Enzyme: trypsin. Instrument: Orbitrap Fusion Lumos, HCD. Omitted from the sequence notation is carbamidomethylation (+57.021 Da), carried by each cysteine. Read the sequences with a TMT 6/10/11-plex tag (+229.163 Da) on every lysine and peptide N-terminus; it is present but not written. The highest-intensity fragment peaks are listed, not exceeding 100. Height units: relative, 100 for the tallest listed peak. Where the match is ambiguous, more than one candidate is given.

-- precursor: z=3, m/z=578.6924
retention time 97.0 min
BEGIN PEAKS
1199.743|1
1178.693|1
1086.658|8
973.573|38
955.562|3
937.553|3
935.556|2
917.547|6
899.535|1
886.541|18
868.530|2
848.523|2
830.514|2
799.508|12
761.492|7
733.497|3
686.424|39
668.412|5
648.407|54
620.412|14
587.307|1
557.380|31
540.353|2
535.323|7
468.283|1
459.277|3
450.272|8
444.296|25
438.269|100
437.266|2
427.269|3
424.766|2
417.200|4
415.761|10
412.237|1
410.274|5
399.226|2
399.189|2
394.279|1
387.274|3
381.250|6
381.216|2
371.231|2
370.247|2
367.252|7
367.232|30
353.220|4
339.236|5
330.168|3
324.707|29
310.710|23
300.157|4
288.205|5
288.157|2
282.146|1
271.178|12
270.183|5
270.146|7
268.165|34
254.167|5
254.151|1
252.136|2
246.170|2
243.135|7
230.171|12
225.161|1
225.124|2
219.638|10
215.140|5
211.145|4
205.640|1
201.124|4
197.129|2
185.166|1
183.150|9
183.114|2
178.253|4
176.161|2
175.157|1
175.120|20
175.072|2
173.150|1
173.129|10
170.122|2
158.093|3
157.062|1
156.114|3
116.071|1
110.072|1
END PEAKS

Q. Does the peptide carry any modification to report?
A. No modifications to list.

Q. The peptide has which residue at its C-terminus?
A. Arginine, R.

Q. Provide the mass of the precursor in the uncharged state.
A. It comes to 1733.055 Da, via (m/z − 1.00728) × 3.

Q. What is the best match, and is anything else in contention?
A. HAPLISSIEIGVIR
Match confidence: near certain

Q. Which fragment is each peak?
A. immonium H (110.072); internal SS-H2O (157.062); y1-NH3 (158.093); internal IS-CO (173.129); internal SS (175.072); y1 (175.120); internal IS-H2O (183.114); internal PL-CO (183.150); internal IS (201.124); internal PL (211.145); internal IE-CO (215.140); b2²⁺ (219.638); internal IE-H2O (225.124); whole tag (230.171); internal IE (243.135); b3²⁺ (268.165); internal ISS-H2O (270.146); internal IGV (270.183); y2-NH3 (271.178); internal EIG-H2O (282.146); internal ISS (288.157); y2 (288.205); internal EIG (300.157); b4²⁺ (324.707); internal SIE (330.168); a1 (339.236); b1 (367.232); y3-NH3 (370.247); b5²⁺ (381.250); y3 (387.274); internal EIGV (399.226); a2 (410.274); b6-H2O²⁺ (415.761); internal SSIE (417.200); b6²⁺ (424.766); y4-NH3 (427.269); b2 (438.269); y4 (444.296); b7-H2O²⁺ (459.277); b7²⁺ (468.283); b3 (535.323); y5-NH3 (540.353); y5 (557.380); a4 (620.412); b4 (648.407); y6-H2O (668.412); y6 (686.424); a5 (733.497); b5 (761.492); y7 (799.508); b6-H2O (830.514); b6 (848.523); y8-H2O (868.530); y8 (886.541); b7-H2O (917.547); b7 (935.556); y9-H2O (955.562); y9 (973.573); y10 (1086.658); y11 (1199.743)

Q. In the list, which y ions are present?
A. y1, y2, y3, y4, y5, y6, y7, y8, y9, y10 and y11.

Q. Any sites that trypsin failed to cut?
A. No, none.

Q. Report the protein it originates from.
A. ATP synthase epsilon chain (atpC, B8FZ33), residues 39 to 52.